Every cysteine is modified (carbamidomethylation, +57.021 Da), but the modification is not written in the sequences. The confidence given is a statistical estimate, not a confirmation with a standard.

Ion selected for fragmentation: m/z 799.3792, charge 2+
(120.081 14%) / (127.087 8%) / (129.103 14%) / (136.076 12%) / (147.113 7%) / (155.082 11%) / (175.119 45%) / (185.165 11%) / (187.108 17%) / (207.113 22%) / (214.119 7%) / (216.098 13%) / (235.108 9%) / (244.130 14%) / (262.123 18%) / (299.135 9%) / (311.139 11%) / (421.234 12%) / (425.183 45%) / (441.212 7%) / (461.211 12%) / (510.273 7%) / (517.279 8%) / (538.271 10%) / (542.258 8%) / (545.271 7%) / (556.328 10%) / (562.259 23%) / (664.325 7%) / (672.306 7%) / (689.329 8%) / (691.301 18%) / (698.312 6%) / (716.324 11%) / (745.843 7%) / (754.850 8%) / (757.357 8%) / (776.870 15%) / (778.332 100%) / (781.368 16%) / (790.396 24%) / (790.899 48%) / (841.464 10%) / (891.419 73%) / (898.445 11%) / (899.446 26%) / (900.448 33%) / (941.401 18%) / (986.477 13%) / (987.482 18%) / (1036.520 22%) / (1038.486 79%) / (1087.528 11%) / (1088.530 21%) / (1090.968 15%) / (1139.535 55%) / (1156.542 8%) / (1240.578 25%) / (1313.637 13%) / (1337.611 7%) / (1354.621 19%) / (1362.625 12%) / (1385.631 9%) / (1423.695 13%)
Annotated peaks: y7 = 778.332 | y9 = 1038.486 | y8 = 891.419 | y10 = 1139.535 | y1 = 175.119 | y11 = 1240.578 | y5 = 562.259 | y12 = 1354.621 | y6 = 691.301 | b3 = 244.130 | imm. F = 120.081 | NT internal = 216.098 | y4 = 461.211 | b7-H2O = 689.329 | b6-H2O = 542.258 | b5-H2O = 441.212 | VN internal = 214.119
Interpretation: SGVNTTFISETGNDR
Confidence: firm, 99%
Mods: none; Molecular formula: C65H104N20O27; Theoretical neutral mass: 1596.7380 Da; Share of listed intensity explained: 44%; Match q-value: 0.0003

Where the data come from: Taxonomy: Segatella baroniae B14. Cleavage enzyme: trypsin. Acquisition details: instrument Q Exactive HF, fragmentation HCD.